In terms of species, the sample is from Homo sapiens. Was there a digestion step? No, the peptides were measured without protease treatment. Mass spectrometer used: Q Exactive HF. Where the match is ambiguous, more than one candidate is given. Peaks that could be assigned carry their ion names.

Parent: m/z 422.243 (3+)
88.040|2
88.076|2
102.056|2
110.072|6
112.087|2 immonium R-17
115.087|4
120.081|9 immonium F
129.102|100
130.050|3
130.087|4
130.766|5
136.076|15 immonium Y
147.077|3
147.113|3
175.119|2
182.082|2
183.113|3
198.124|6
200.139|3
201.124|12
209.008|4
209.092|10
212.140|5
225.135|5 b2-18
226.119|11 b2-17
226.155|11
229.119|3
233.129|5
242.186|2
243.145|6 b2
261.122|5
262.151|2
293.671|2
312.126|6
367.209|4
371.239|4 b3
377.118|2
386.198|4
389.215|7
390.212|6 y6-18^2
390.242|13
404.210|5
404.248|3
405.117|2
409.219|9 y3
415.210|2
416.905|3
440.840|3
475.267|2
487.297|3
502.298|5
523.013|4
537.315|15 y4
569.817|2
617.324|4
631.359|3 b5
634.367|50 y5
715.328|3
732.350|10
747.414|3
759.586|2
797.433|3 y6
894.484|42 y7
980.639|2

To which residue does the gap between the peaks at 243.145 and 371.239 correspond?
The gap is 128.094, which matches lysine (K), residue mass 128.095.

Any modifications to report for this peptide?
The answer is no.

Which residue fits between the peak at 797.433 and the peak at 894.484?
The gap amounts to 97.051; the matching residue is proline (P) at residue mass 97.053.

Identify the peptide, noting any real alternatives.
{"KNKPYPKSRF": "99%"}

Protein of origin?
Ribosomal protein uL16-like (RPL10L, Q96L21), residues 13 to 22 (shared; other genes: 1).

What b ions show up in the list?
b2, b3 and b5.

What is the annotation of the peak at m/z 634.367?
The ion at m/z 634.367 is y5, corresponding to the last 5 residues (PKSRF), charge 1+.

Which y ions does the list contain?
y3, y4, y5, y6 and y7.